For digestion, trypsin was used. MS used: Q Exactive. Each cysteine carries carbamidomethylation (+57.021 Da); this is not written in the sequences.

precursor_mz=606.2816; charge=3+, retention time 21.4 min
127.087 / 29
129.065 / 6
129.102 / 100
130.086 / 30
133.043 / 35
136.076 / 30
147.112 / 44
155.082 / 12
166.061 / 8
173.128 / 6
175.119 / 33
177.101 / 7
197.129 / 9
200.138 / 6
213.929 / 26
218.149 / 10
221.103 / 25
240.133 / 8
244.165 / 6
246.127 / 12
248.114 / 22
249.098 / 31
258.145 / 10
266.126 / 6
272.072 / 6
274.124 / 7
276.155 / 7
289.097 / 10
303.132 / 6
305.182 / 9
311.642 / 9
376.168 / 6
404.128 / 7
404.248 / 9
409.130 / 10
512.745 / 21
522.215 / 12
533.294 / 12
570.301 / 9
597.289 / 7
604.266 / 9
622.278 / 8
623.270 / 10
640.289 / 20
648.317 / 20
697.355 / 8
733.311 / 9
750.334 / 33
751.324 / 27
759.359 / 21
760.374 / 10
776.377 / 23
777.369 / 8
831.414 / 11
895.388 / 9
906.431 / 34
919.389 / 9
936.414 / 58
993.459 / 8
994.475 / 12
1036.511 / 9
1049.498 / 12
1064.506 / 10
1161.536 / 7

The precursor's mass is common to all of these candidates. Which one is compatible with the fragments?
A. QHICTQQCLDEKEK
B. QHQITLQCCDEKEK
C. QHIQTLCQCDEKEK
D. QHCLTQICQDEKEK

Choice D, QHCLTQICQDEKEK.

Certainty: confident, 99%
Fragment matches:
- 129.102: y1-H2O
- 130.086: y1-NH3
- 133.043: C(cam) immonium
- 147.112: y1
- 246.127: int CL-CO
- 248.114: b2-H2O
- 249.098: b2-NH3
- 258.145: y2-H2O
- 266.126: b2
- 274.124: int CL
- 276.155: y2
- 289.097: int CQ
- 311.642: b5-H2O²⁺
- 376.168: b6-NH3²⁺
- 404.248: y3
- 409.130: b3-NH3
- 522.215: b4-NH3
- 533.294: y4
- 622.278: b5-H2O
- 623.270: b5-NH3
- 640.289: b5
- 648.317: y5
- 750.334: b6-H2O
- 751.324: b6-NH3
- 759.359: y6-NH3
- 776.377: y6
- 919.389: y7-NH3
- 936.414: y7
- 1049.498: y8